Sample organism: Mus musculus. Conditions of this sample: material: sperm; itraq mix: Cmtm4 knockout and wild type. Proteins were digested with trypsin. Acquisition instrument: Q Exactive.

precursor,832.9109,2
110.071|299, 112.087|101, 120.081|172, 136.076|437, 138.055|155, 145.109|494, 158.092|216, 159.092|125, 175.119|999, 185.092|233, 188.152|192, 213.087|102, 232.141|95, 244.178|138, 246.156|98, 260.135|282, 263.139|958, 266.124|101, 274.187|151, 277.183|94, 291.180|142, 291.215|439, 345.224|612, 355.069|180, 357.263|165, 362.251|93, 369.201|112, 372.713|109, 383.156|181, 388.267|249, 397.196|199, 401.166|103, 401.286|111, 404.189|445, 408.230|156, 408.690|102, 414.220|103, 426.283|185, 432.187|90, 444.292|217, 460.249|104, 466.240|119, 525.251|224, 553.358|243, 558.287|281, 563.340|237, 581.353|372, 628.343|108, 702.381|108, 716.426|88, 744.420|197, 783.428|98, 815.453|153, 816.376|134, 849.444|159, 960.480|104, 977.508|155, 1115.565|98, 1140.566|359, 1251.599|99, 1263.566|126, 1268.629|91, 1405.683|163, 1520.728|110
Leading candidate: (itraq4)-DHQYQFLEDAVR, 0.99
Modifications: an iTRAQ 4-plex tag on the N-terminus | Molecular formula: C71[13C]3H109N20[15N]O23 | Mass error: -0.2 ppm | Intensity explained: 44% | Bonds covered: 10 of 11 | Species: Mus musculus
Peak identities: y1 175.12, y2 274.19, y3 345.22, y4 460.25, y6 702.38, y7 849.44, y8 977.51, y9 1140.57, y10 1268.63, y11 1405.68, b1 260.14, b2 397.20, b3 525.25, b5 816.38, y1-NH3 158.09, y8-NH3 960.48, y10-NH3 1251.60, a1 232.14, a2 369.20, Imm-H 110.07, Imm-R-NH3 112.09, Imm-F 120.08, Imm-Y 136.08, cleaved tag 145.11